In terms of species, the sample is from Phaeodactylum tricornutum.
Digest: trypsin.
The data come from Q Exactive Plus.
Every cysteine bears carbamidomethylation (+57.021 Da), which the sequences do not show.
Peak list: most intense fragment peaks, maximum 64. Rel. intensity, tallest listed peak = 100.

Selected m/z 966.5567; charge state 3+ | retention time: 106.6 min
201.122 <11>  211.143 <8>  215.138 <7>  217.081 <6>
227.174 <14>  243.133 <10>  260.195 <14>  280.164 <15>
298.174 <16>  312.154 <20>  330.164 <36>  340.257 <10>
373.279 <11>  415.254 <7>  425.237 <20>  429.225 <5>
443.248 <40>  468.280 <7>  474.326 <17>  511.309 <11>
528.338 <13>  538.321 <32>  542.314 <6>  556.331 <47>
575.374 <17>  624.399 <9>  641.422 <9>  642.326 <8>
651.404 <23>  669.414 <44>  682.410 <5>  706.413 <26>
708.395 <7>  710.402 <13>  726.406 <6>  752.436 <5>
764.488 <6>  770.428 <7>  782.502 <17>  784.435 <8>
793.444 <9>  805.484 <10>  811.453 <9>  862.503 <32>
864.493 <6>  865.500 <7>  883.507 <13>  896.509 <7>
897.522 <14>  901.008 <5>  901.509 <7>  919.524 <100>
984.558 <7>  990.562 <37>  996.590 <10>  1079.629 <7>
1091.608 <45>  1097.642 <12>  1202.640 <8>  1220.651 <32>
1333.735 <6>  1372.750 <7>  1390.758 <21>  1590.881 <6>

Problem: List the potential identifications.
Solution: LSELLLLDVTPLSLGLETAGGVMTTLIK, 0.99

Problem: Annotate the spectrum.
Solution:
201.122  b2
211.143  int PL
215.138  int TL
217.081  int SE
227.174  int LL
243.133  int EL
260.195  y2
280.164  int VTP-H2O
298.174  int VTP
312.154  b3-H2O
330.164  b3
340.257  int LLL
373.279  y3
415.254  a4
425.237  b4-H2O
443.248  b4
468.280  int PLSLG
474.326  y4
528.338  a5
538.321  b5-H2O
556.331  b5
575.374  y5
641.422  a6
651.404  b6-H2O
669.414  b6
706.413  y6
764.488  b7-H2O
782.502  b7
805.484  y7
862.503  y8
897.522  b8
901.008  y18^2
901.509  y9-H2O
919.524  y9
990.562  y10
996.590  b9
1079.629  b10-H2O
1091.608  y11
1097.642  b10
1202.640  y12-H2O
1220.651  y12
1333.735  y13
1372.750  y14-H2O
1390.758  y14
1590.881  y16